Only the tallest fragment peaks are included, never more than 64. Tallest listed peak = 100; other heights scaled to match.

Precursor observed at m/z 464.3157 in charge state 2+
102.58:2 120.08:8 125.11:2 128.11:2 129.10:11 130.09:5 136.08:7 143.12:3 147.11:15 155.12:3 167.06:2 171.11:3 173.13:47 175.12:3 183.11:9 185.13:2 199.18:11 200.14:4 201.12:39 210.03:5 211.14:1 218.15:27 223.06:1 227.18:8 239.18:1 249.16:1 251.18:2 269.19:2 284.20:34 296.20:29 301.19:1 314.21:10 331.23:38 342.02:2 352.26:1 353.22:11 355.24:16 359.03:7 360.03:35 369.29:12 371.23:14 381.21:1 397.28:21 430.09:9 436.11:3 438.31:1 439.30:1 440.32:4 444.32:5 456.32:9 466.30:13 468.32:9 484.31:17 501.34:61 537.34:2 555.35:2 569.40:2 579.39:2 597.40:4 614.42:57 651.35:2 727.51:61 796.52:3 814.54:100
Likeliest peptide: ISLLGIIAK
Conf.: confident, 99%
Other candidates: none
Molecular formula: C44H82N10O11 | Theoretical neutral mass: 926.6165 Da | Explained intensity: 83% | Species: Trypanosoma brucei
Matched peaks:
ion	m/z
y1	147.11
y2	218.15
y3	331.23
y4	444.32
y5	501.34
y5++	251.18
y6	614.42
y7	727.51
y8	814.54
b2	201.12
b3	314.21
b5	484.31
b6	597.40
y1-H2O	129.10
y1-NH3	130.09
y2-H2O	200.14
y8-H2O	796.52
b2-H2O	183.11
b3-H2O	296.20
b5-H2O	466.30
b6-H2O	579.39
a2	173.13
a5	456.32
a6	569.40
internal LG-CO	143.12
internal LG	171.11
internal IA	185.13
internal LL-CO	199.18
internal LL	227.18
internal LLG	284.20
internal GIIA	355.24
internal SLLG	371.23
internal LLGI	397.28

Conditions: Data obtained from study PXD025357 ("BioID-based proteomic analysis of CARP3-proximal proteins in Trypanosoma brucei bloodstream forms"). Biological source: Trypanosoma brucei. Experimental condition: material: cells; time: bloodstream form. The protein sample was treated with trypsin for digestion. Note that the instrument was Q Exactive. These are deconvoluted peaks, so an ion of higher charge, the precursor included, can appear at its 1+ m/z.